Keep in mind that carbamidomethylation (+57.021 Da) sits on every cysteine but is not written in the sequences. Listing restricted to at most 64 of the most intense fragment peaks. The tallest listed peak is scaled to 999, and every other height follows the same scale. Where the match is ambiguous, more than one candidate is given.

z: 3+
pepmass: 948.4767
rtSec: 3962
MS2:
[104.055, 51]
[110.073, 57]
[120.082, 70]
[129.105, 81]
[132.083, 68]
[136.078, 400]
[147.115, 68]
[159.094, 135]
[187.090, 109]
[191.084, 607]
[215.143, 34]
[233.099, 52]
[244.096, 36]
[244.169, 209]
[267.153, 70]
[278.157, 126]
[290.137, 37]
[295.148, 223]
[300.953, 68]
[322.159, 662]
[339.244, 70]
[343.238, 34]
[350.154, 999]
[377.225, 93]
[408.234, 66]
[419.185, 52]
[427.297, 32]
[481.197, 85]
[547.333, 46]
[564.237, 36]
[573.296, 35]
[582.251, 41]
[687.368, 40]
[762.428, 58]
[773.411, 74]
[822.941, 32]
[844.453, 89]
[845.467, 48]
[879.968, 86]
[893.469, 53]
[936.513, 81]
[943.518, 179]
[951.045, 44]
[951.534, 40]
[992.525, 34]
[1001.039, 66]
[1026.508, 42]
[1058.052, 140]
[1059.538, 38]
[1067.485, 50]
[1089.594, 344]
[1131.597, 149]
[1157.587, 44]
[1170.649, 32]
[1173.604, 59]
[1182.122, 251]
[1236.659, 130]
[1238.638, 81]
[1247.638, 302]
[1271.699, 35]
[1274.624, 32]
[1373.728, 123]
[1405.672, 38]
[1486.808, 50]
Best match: YWMTFNEINSALHFPVMSQGLVMK [near certain, 99%]
Mods: none; Elemental formula: C131H195N31O34S3; Calculated monoisotopic mass: 2842.3645 Da; Precursor mass error: +15.4 ppm; Bonds covered: 18 of 23; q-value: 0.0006; Measured neutral mass: 2842.408 Da
Ions assigned:
* 350.154 = b(2)
* 322.159 = a(2)
* 136.078 = Imm-Y
* 1089.594 = y(10)
* 1247.638 = y(22)(2+)
* 1182.122 = y(21)(2+)
* 1131.597 = y(20)(2+)
* 1058.052 = y(19)(2+)
* 159.094 = Imm-W
* 1236.659 = y(11)
* 278.157 = y(2)
* 1373.728 = y(12)
* 377.225 = y(3)
* 879.968 = y(16)(2+)
* 481.197 = b(3)
* 1238.638 = y(22)-18(2+)
* 129.105 = y(1)-18
* 936.513 = y(17)(2+)
* 120.082 = Imm-F
* 147.115 = y(1)
* 1001.039 = y(18)(2+)
* 1173.604 = y(21)-17(2+)
* 762.428 = y(7)
* 110.073 = Imm-H
* 893.469 = y(8)
* 233.099 = int. MT
* 104.055 = Imm-M
* 1067.485 = b(8)-18
* 1486.808 = y(13)
* 547.333 = y(5)
* 582.251 = b(4)
* 687.368 = y(12)(2+)
* 244.096 = int. NE
* 564.237 = b(4)-18
* 1274.624 = b(22)-18(2+)
* 822.941 = y(15)(2+)

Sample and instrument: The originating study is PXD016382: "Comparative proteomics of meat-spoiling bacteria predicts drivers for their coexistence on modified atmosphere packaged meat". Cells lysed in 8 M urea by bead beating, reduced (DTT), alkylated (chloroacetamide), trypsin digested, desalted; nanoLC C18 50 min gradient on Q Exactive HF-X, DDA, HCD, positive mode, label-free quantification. Conditions of this sample: material: bacterial cells; medium: meat simulation medium; time: exponential growth phase. The digest was prepared with trypsin. Data were collected with HCD fragmentation on Q Exactive HF-X.